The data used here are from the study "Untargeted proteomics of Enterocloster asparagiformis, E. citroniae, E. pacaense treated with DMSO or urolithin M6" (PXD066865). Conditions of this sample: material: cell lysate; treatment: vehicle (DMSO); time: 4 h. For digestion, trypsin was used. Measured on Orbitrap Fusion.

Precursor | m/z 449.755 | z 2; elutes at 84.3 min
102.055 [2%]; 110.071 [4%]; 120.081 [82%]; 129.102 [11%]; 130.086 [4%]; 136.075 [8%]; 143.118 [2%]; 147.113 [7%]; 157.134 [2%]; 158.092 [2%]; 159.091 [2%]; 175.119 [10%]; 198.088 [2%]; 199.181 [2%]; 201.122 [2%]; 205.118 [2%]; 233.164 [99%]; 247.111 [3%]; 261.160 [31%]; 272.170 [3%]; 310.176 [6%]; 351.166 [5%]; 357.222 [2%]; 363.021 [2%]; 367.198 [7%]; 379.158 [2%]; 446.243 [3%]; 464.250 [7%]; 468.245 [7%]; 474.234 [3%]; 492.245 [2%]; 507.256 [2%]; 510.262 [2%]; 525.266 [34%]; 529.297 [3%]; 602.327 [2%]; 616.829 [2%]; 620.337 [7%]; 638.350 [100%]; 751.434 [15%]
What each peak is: 120.081 imm F, 129.102 y1-18, 130.086 y1-17, 136.075 imm Y, 147.113 y1, 233.164 a2, 261.160 b2, 310.176 y2, 367.198 y3, 379.158 int. GTGY, 468.245 y4, 507.256 y5-18, 525.266 y5, 620.337 y6-18, 638.350 y6, 751.434 y7
Leading candidate: FLLGTGYK, 99%
Modified residues: none
Chemical formula: C44H67N9O11
Matched intensity: 86%
Bonds covered: 7 of 7
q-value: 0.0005
Source protein: Basic membrane protein (CLOSTASPAR_05654, C0D8Q5)